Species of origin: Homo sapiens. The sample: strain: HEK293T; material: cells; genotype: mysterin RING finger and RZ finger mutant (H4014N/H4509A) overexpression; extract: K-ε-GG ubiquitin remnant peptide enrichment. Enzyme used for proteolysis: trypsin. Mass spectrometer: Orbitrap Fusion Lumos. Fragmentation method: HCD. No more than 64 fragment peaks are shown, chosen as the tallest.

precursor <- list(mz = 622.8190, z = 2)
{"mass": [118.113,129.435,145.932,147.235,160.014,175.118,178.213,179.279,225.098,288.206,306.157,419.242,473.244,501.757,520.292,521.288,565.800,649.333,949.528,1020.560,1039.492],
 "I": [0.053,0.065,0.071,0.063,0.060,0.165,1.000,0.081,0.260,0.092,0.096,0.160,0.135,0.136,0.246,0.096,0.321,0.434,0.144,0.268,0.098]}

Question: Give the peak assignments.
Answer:
| m/z | ion |
|---|---|
| 175.118 | y1 |
| 306.157 | y2 |
| 419.242 | y3 |
| 501.757 | y7-H2O^2 |
| 520.292 | y4 |
| 649.333 | y5 |

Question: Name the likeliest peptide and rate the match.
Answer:
  (pyro)-QLEK(gg)ETLMR, 99%

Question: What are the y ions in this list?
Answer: y1, y2, y3, y4 and y5.

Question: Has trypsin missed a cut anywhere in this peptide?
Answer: The peptide contains none.

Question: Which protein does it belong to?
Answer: Lamin-B2 (LMNB2, Q03252), residues 197 to 205.